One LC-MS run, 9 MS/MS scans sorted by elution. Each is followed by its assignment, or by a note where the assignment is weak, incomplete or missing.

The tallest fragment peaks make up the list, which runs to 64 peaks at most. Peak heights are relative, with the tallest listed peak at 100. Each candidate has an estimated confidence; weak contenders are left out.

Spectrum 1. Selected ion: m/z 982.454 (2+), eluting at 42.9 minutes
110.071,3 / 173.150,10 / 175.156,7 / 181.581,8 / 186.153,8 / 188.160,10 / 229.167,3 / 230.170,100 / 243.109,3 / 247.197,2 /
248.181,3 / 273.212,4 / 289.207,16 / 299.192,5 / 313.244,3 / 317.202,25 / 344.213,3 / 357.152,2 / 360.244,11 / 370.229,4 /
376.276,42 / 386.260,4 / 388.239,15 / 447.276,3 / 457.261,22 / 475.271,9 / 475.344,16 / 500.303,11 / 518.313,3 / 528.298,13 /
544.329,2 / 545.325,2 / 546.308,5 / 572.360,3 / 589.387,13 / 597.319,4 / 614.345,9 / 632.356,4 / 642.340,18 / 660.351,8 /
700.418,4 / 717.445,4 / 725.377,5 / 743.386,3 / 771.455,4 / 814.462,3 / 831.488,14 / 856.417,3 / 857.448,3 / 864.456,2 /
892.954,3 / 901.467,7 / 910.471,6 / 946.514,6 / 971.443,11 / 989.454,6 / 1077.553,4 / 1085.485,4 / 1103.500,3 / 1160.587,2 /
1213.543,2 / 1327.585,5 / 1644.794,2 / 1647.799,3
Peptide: [TMT6plex]-SAS[Phospho]ANM[Oxidation]MDNQNVK[TMT6plex]
Match probability: 95%
Runners-up: none
What each peak is: 230.170 [intact tag]; 243.109 [internal NQ]; 289.207 [a1]; 317.202 [b1]; 357.152 [internal NQN]; 360.244 [a2]; 370.229 [b2-H2O]; 376.276 [y1]; 388.239 [b2]; 457.261 [b3-H3PO4]; 475.344 [y2]; 528.298 [b4-H3PO4]; 572.360 [y3-NH3]; 589.387 [y3]; 642.340 [b5-H3PO4]; 700.418 [y4-NH3]; 717.445 [y4]; 814.462 [y5-NH3]; 831.488 [y5]; 946.514 [y6]; 1077.553 [y7]; 1160.587 [y8-CH4SO]

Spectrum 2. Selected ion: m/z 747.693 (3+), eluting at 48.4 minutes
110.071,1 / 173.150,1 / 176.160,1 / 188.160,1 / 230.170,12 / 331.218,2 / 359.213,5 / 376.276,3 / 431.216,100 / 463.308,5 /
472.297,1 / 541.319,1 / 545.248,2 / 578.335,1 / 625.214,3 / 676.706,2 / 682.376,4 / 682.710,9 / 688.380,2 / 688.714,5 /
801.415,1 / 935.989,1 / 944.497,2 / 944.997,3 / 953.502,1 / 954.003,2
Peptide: [TMT6plex]-EIS[Phospho]QEES[Phospho]NK[TMT6plex]DSK[TMT6plex]
Match probability: 90%
Runners-up: none
What each peak is: 230.170 [intact tag]; 331.218 [a1]; 359.213 [b1]; 376.276 [y1]; 463.308 [y2]; 472.297 [b2]; 541.319 [b3-H3PO4]; 578.335 [y3]

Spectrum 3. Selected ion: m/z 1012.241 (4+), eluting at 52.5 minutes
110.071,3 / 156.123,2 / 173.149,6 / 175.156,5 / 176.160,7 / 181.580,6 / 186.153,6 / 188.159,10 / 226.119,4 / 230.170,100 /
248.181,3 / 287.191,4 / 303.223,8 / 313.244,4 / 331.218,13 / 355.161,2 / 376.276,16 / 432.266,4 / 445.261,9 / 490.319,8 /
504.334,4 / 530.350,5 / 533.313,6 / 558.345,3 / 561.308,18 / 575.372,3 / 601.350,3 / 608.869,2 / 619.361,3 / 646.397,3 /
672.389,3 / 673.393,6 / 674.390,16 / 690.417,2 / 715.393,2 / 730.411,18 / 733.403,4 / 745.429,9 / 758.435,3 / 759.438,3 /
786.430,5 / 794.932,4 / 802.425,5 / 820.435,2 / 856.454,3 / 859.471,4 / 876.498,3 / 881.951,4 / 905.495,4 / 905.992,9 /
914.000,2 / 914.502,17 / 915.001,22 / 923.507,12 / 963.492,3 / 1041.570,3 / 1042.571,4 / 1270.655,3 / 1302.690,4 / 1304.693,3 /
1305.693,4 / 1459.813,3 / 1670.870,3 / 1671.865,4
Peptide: [TMT6plex]-TTELANK[TMT6plex]QDEPQEENGNEDTS[Phospho]K[TMT6plex]SNENK[TMT6plex]
Match probability: 30%
Runners-up: [TMT6plex]-TTELANK[TMT6plex]QDEPQEENGNEDTSK[TMT6plex]S[Phospho]NENK[TMT6plex], probability 30%; [TMT6plex]-TTELANK[TMT6plex]QDEPQEENGNEDT[Phospho]SK[TMT6plex]SNENK[TMT6plex], probability 30%
The fragments leave the site open.
What each peak is, assuming the first: 230.170 [intact tag]; 303.223 [a1]; 331.218 [b1]; 355.161 [internal EPQ]; 376.276 [y1]; 432.266 [b2]; 490.319 [y2]; 533.313 [a3]; 561.308 [b3]; 601.350 [y3-H2O]; 608.869 [b7(2+)]; 619.361 [y3]; 646.397 [a4]; 674.390 [b4]; 715.393 [y4-H2O]; 730.411 [b9(2+)]; 733.403 [y4]; 745.429 [b5]; 794.932 [b10(2+)]; 802.425 [y5-H2O]; 820.435 [y5]; 859.471 [b6]; 881.951 [y12-H3PO4(2+)]; 963.492 [b13-NH3(2+)]; 1459.813 [b9]

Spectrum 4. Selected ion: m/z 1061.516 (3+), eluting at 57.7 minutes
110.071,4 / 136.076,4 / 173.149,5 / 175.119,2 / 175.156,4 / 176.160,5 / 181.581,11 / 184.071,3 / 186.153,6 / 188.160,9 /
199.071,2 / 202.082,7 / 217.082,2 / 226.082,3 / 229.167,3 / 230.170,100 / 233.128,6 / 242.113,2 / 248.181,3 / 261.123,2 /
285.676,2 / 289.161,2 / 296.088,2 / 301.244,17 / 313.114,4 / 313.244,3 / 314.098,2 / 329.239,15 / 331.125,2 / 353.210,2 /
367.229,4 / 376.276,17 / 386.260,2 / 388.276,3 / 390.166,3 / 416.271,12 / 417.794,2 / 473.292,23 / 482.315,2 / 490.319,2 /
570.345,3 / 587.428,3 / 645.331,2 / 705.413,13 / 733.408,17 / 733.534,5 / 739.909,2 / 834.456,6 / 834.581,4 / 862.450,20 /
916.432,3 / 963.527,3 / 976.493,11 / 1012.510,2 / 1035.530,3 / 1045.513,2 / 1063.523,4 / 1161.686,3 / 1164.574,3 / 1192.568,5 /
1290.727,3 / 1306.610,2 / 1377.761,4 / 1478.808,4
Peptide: [TMT6plex]-VSGPYENSENSNVTSES[Phospho]EETK[TMT6plex]K[TMT6plex]
Match probability: 75%
Runners-up: [TMT6plex]-VSGPYENSENSNVTS[Phospho]ESEETK[TMT6plex]K[TMT6plex], probability 20%
The fragments leave the site open.
What each peak is, assuming the first: 136.076 [immonium Y]; 184.071 [internal NS-H2O]; 199.071 [internal SE-H2O]; 202.082 [internal NS]; 217.082 [internal SE]; 230.170 [intact tag]; 233.128 [internal PY-CO]; 242.113 [internal SGP]; 261.123 [internal PY]; 301.244 [a1]; 313.114 [internal ENS-H2O]; 329.239 [b1]; 331.125 [internal ENS]; 376.276 [y1]; 388.276 [a2]; 390.166 [internal PYE]; 416.271 [b2]; 417.794 [y3(2+)]; 473.292 [b3]; 482.315 [y4(2+)]; 570.345 [b4]; 705.413 [a5]; 733.408 [b5]; 733.534 [y2]; 739.909 [y9-H3PO4(2+)]; 834.456 [a6]; 834.581 [y3]; 862.450 [b6]; 976.493 [b7]; 1035.530 [a8]; 1045.513 [b8-H2O]; 1063.523 [b8]; 1161.686 [y6-H3PO4]; 1164.574 [a9]; 1192.568 [b9]; 1290.727 [y7-H3PO4]; 1306.610 [b10]; 1377.761 [y8-H3PO4]; 1478.808 [y9-H3PO4]

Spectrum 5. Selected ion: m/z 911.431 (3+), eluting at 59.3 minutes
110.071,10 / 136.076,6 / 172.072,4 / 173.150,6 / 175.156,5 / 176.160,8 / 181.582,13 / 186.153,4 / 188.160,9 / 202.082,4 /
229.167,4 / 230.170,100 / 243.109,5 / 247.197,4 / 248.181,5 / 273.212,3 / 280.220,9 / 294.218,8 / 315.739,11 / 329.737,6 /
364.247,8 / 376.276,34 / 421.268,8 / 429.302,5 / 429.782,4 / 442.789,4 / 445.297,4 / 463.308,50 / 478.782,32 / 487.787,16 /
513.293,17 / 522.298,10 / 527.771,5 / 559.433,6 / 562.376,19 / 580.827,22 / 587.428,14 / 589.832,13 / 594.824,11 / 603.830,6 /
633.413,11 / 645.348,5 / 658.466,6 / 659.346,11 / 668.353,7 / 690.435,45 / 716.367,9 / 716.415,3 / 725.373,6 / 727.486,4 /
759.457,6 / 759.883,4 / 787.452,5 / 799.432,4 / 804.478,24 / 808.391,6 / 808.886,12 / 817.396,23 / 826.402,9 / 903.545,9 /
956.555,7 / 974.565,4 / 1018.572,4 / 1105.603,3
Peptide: [TMT6plex]-K[TMT6plex]AS[Phospho]NDSYENS[Phospho]DVNGAVSK[TMT6plex]
Match probability: 99%
Runners-up: none
What each peak is: 136.076 [immonium Y]; 172.072 [internal NG]; 230.170 [intact tag]; 243.109 [internal NGA]; 294.218 [b1(2+)]; 329.737 [b2(2+)]; 364.247 [b3-H3PO4(2+)]; 376.276 [y1]; 421.268 [b4-H3PO4(2+)]; 445.297 [y2-H2O]; 463.308 [y2]; 478.782 [b5-H3PO4(2+)]; 522.298 [b6-H3PO4(2+)]; 527.771 [b5(2+)]; 559.433 [a1]; 562.376 [y3]; 587.428 [b1]; 603.830 [b7-H3PO4(2+)]; 633.413 [y4]; 658.466 [b2]; 668.353 [b8-H3PO4(2+)]; 690.435 [y5]; 725.373 [b9-H3PO4(2+)]; 727.486 [b3-H3PO4]; 787.452 [y6-NH3]; 804.478 [y6]; 903.545 [y7]; 956.555 [b5-H3PO4]; 1018.572 [y8]

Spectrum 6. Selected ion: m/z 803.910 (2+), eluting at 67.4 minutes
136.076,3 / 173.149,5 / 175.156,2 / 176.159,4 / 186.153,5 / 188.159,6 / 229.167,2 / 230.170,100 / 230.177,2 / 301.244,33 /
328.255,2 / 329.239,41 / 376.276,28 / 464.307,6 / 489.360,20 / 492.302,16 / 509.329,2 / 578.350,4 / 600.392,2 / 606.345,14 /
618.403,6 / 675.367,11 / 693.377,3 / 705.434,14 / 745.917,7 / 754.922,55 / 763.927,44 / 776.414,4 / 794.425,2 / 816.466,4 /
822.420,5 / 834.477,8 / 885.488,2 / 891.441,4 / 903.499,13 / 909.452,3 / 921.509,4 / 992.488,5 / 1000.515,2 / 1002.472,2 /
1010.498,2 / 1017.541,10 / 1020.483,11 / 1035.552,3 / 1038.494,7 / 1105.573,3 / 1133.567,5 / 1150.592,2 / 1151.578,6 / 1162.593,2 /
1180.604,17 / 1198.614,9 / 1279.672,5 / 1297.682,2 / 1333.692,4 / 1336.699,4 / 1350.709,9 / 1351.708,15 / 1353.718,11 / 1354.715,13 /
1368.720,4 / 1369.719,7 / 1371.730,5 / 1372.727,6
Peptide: [TMT6plex]-VYNS[Phospho]ESELK[TMT6plex]
Match probability: 65%
Runners-up: [TMT6plex]-VYNSES[Phospho]ELK[TMT6plex], probability 35%
The fragments leave the site open.
What each peak is, assuming the first: 136.076 [immonium Y]; 230.170 [intact tag]; 301.244 [a1]; 329.239 [b1]; 376.276 [y1]; 464.307 [a2]; 489.360 [y2]; 492.302 [b2]; 578.350 [a3]; 600.392 [y3-H2O]; 606.345 [b3]; 618.403 [y3]; 675.367 [b4-H3PO4]; 705.434 [y4]; 754.922 [precursor-H3PO4(2+)]; 816.466 [y5-H2O]; 834.477 [y5]; 891.441 [b6-H3PO4]; 903.499 [y6-H3PO4]; 1017.541 [y7-H3PO4]; 1020.483 [b7-H3PO4]; 1133.567 [b8-H3PO4]; 1180.604 [y8-H3PO4]

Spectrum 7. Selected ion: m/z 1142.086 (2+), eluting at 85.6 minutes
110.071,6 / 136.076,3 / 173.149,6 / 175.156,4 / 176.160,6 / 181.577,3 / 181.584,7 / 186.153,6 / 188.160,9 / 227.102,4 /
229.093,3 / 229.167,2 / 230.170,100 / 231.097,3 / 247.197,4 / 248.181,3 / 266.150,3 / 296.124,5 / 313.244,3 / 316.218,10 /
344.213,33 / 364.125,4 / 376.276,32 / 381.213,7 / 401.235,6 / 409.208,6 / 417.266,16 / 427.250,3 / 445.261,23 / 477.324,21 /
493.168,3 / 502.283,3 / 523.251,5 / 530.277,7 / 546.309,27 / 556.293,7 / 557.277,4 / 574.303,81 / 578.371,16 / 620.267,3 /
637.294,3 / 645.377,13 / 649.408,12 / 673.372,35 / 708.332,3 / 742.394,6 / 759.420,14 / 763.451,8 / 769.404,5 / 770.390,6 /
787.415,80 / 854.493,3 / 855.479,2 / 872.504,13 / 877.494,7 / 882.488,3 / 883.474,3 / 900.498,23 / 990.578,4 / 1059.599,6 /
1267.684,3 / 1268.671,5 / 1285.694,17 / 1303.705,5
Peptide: [TMT6plex]-NTEVNLPES[Phospho]LNNATTK[TMT6plex]
Match probability: 99%
Runners-up: none
What each peak is: 227.102 [internal PE]; 229.093 [internal NN]; 230.170 [intact tag]; 231.097 [internal TE]; 316.218 [a1]; 344.213 [b1]; 376.276 [y1]; 417.266 [a2]; 427.250 [b2-H2O]; 445.261 [b2]; 477.324 [y2]; 546.309 [a3]; 556.293 [b3-H2O]; 557.277 [b3-NH3]; 574.303 [b3]; 578.371 [y3]; 645.377 [a4]; 649.408 [y4]; 673.372 [b4]; 759.420 [a5]; 763.451 [y5]; 769.404 [b5-H2O]; 770.390 [b5-NH3]; 787.415 [b5]; 872.504 [a6]; 877.494 [y6]; 882.488 [b6-H2O]; 883.474 [b6-NH3]; 900.498 [b6]; 990.578 [y7]; 1059.599 [y8-H3PO4]; 1285.694 [y10-H3PO4]

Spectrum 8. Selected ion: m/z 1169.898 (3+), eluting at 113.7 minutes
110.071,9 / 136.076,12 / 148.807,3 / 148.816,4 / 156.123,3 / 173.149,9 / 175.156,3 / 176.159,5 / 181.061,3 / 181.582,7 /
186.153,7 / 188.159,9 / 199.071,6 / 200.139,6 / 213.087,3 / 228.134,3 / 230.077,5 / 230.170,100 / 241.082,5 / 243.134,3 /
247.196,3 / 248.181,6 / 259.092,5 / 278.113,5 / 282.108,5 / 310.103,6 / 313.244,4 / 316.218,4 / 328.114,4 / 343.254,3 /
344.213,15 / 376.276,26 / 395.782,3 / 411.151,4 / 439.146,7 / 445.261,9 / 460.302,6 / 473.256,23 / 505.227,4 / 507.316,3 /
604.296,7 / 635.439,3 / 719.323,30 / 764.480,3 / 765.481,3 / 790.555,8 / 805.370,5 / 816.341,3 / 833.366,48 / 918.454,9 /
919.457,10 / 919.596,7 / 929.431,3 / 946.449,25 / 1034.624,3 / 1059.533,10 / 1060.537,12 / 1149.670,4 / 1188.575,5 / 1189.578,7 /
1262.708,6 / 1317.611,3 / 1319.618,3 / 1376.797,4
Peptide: [TMT6plex]-NEMDNIIEEESEY[Phospho]NIINNDEGK[TMT6plex]K[TMT6plex]
Match probability: 55%
Runners-up: [TMT6plex]-NEMDNIIEEES[Phospho]EYNIINNDEGK[TMT6plex]K[TMT6plex], probability 45%
The fragments leave the site open.
What each peak is, assuming the first: 136.076 [immonium Y]; 200.139 [internal NI-CO]; 228.134 [internal NI]; 230.077 [internal DN]; 230.170 [intact tag]; 241.082 [internal EE-H2O]; 243.134 [internal IE]; 259.092 [internal EE]; 316.218 [a1]; 344.213 [b1]; 376.276 [y1]; 395.782 [y3(2+)]; 445.261 [a2]; 460.302 [y4(2+)]; 473.256 [b2]; 604.296 [b3]; 719.323 [b4]; 790.555 [y3]; 805.370 [a5]; 816.341 [b5-NH3]; 833.366 [b5]; 918.454 [a6]; 919.457 [a6 isotope]; 919.596 [y4]; 929.431 [b6-NH3]; 946.449 [b6]; 1034.624 [y5]; 1059.533 [b7]; 1060.537 [b7 isotope]; 1188.575 [b8]; 1189.578 [b8 isotope]; 1262.708 [y7]; 1317.611 [b9]

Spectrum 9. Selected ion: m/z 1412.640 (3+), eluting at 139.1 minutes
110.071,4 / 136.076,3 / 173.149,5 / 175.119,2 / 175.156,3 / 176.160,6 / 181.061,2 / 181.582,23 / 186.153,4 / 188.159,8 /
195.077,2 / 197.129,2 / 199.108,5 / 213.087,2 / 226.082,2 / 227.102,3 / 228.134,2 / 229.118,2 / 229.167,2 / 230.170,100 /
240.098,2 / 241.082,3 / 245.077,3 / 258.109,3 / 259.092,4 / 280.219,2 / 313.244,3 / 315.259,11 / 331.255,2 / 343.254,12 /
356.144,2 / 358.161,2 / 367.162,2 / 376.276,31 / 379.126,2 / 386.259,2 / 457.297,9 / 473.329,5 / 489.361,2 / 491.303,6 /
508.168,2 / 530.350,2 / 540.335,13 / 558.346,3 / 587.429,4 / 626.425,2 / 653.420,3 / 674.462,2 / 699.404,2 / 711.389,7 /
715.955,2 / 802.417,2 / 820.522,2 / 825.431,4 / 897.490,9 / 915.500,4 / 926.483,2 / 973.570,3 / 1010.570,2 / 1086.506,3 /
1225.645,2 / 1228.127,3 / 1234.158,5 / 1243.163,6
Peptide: [TMT6plex]-INTIEDIVRNNS[Phospho]LS[Phospho]YNGLEDEEQNC[Carbamidomethyl]TNGYDK[TMT6plex]
Match probability: 30%
Runners-up: [TMT6plex]-INTIEDIVRNNSLS[Phospho]Y[Phospho]NGLEDEEQNC[Carbamidomethyl]TNGYDK[TMT6plex], probability 25%; [TMT6plex]-INTIEDIVRNNS[Phospho]LSY[Phospho]NGLEDEEQNC[Carbamidomethyl]TNGYDK[TMT6plex], probability 15%; [TMT6plex]-INT[Phospho]IEDIVRNNSLS[Phospho]YNGLEDEEQNC[Carbamidomethyl]TNGYDK[TMT6plex], probability 10%
The fragments leave the site open.
What each peak is, assuming the first: 136.076 [immonium Y]; 230.170 [intact tag]; 315.259 [a1]; 343.254 [b1]; 358.161 [internal IED]; 376.276 [y1]; 457.297 [b2]; 491.303 [y2]; 530.350 [a3]; 540.335 [b3-H2O]; 558.346 [b3]; 653.420 [b4-H2O]; 699.404 [b10(2+)]; 711.389 [y4]; 825.431 [y5]; 897.490 [b6-H2O]; 915.500 [b6]; 926.483 [y6]; 1010.570 [b7-H2O]; 1086.506 [y7]

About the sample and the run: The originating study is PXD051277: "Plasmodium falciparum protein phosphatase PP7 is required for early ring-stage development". The sample derives from Plasmodium falciparum 3D7. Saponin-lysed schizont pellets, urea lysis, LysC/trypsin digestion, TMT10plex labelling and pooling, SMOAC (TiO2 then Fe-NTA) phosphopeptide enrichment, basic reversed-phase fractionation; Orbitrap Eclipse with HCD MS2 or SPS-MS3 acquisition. Conditions of this sample: strain: 3D7 DiCre PP7-HA:loxP; material: schizonts (saponin-lysed parasite pellet); medium: RPMI 1640 with Albumax II in human erythrocytes; extract: SMOAC phosphopeptide enrichment, basic reversed-phase fractionation; tmt channels: vehicle (DMSO) vs rapamycin-induced PP7 disruption, 5 each; fraction: fraction 4. Proteins were cut into peptides with trypsin. Fragment spectra were generated by HCD and measured on Orbitrap Eclipse.